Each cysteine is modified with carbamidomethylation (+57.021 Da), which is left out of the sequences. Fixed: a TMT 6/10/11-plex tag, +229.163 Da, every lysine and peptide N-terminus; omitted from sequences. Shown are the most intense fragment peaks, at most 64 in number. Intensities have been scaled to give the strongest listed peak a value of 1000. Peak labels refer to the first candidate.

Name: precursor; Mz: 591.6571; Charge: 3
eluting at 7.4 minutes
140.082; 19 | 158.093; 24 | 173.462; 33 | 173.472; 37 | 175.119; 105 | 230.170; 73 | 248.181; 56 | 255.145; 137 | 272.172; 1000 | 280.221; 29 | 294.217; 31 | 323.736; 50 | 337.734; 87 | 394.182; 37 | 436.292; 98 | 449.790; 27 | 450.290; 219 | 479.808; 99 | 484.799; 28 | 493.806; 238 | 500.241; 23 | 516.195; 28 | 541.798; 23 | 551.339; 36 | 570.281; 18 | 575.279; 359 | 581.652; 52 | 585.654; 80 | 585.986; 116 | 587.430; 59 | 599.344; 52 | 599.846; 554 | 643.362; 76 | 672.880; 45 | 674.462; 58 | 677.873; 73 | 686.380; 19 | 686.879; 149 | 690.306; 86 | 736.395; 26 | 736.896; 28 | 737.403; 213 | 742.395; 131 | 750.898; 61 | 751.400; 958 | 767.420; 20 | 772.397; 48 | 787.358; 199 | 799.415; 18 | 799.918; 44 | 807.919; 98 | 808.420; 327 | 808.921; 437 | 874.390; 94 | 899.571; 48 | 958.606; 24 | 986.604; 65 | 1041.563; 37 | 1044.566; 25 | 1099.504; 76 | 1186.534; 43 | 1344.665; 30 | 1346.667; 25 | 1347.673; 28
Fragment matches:
158.093  y1-NH3
175.119  y1
230.170  cleaved tag
255.145  y2-NH3
272.172  y2
294.217  b1++
337.734  b2++
394.182  y7++
450.290  b4++
484.799  b5-H2O++
493.806  b5++
516.195  internal-PN[Deamidated]SSE
575.279  y5
585.654  prec-H2O+++
585.986  prec-NH3+++
587.430  b1
599.846  b7++
643.362  b8++
674.462  b2
677.873  b9-H2O++
686.879  b9++
690.306  y6
742.395  b10-H2O++
751.400  b10++
787.358  y7
799.918  b11++
874.390  y8
899.571  b4
958.606  a5
986.604  b5
1099.504  y10
1186.534  y11
Sequence: KSPQSPN[Deamidated]SSEPR - 99%
Mods: deamidation on N7; Calculated mass: 1771.9470 Da; Matched intensity: 71%; Protein: Thiosulfate sulfurtransferase-like protein (CTHT_0048050, G0SAW7); Species: Chaetomium thermophilum; Measured neutral mass: 1771.949 Da

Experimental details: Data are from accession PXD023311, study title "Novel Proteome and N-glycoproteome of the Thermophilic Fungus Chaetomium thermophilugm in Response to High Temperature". Derived from Thermochaetoides thermophila. Sample conditions: strain: CGMCC 3.17990; material: mycelium; medium: CCM medium; time: 3 days growth; temperature: 30, 50 and 55 °C mixed in one TMT set; fraction: 15. The proteins had been digested by trypsin. Instrument used: Q Exactive Plus. Fragmentation used: HCD.